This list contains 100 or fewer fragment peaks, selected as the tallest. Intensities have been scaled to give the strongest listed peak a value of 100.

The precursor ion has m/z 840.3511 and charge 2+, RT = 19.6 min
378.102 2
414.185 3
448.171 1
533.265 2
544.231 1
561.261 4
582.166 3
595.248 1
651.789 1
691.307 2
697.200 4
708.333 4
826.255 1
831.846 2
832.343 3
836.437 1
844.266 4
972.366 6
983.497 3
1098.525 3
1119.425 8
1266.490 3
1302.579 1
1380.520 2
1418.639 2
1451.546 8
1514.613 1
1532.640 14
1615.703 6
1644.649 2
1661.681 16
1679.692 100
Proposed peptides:
1. IDANFFKFDGM[+15.9949]DDE (confidence 99%)
Elemental formula: C74H102N16O27S | Calculated mass: 1678.6821 Da | Mass error: +3.3 ppm | Share of listed intensity explained: 80% | Cleavages seen: 9 of 13 | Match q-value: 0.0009 | Protein: Zinc finger CCCH domain-containing protein 15 homolog (F27D4.4, Q93618) | Protein positions: 318-331 | Species: Caenorhabditis elegans | Stretches of unproven order: I1-A3, G10-M11
Peaks accounted for: 1679.692 is parent; 1532.640 is b13; 1119.425 is y9; 972.366 is y8; 561.261 is b5; 844.266 is y7; 708.333 is b6; 697.200 is y6; 582.166 is y5; 1266.490 is y10; 983.497 is b8; 1098.525 is b9; 832.343 is parent-NH3^2 13C; 691.307 is b6-NH3; 831.846 is parent-NH3^2; 1380.520 is y11; 1514.613 is b13-H2O; 1302.579 is b11; 836.437 is b7; 544.231 is b5-NH3; 826.255 is y7-H2O; 651.789 is b11^2

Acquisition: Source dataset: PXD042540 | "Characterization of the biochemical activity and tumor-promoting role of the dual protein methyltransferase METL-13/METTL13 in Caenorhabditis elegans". The sample originates from Caenorhabditis elegans. Mixed-stage worm extracts; EEF-1A enriched on strong cation exchange spin columns, gel band (~50 kDa) excised, in-gel chymotrypsin or Glu-C digestion, C18 desalting; nanoLC-MS/MS on Q Exactive or timsTOF Pro. The proteins were cleaved with Glu-C.